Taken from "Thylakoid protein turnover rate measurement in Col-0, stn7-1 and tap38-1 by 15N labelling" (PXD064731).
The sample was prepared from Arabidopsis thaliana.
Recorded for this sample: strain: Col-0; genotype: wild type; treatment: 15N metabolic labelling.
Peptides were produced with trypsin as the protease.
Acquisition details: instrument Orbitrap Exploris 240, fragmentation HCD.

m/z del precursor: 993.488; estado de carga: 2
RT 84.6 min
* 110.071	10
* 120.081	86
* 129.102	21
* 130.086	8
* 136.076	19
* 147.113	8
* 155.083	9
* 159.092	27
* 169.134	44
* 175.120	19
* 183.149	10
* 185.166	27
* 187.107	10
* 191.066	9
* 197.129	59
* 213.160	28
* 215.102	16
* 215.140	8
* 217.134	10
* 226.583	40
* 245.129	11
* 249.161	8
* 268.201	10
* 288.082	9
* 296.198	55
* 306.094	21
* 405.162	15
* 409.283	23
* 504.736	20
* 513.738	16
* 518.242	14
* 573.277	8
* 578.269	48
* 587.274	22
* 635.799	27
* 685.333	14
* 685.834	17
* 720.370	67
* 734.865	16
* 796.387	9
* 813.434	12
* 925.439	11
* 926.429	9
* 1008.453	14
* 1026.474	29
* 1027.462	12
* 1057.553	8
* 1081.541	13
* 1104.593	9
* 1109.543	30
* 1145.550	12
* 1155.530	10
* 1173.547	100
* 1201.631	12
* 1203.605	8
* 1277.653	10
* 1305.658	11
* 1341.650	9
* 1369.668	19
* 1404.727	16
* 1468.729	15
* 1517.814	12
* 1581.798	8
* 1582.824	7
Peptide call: RM(+15.99)PTFFETFPVVLVDGD, probable
Molecular formula: C92H136N20O27S | Calculated monoisotopic mass: 1984.9605 Da | Share of listed intensity explained: 72% | Bonds covered: 10 of 16 | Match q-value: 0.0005 | From protein: Photosystem II CP47 reaction center protein (psbB, P56777) | Species: Arabidopsis thaliana | Precursor neutral mass: 1984.961 Da | Cleavage: one end was not made by the enzyme | Order not shown by the fragments: R1-F6, G16-D17
Peaks accounted for: 120.081 immonium F | 169.134 int(PV-CO) | 185.166 int(VL-CO) | 187.107 int(VD-CO) | 191.066 y2+ | 197.129 int(PV) | 213.160 int(VL) | 215.102 int(VD) | 217.134 int(FP-CO) | 245.129 int(FP) | 288.082 y3-H2O+ | 296.198 int(PVV) | 306.094 y3+ | 405.162 y4+ | 409.283 int(PVVL) | 504.736 b8-H2O++ | 513.738 b8++ | 518.242 y5+ | 578.269 b9-H2O++ | 587.274 b9++ | 635.799 b10++ | 685.333 b11++ | 685.834 b11++ iso1 | 734.865 b12++ | 796.387 b6+ | 813.434 y8+ | 925.439 b7+ | 1008.453 b8-H2O+ | 1026.474 b8+ | 1109.543 b9-CH4SO+ | 1145.550 a9+ | 1155.530 b9-H2O+ | 1173.547 b9+ | 1305.658 b11-CH4SO+ | 1369.668 b11+ | 1404.727 b12-CH4SO+ | 1468.729 b12+ | 1517.814 b13-CH4SO+ | 1581.798 b13+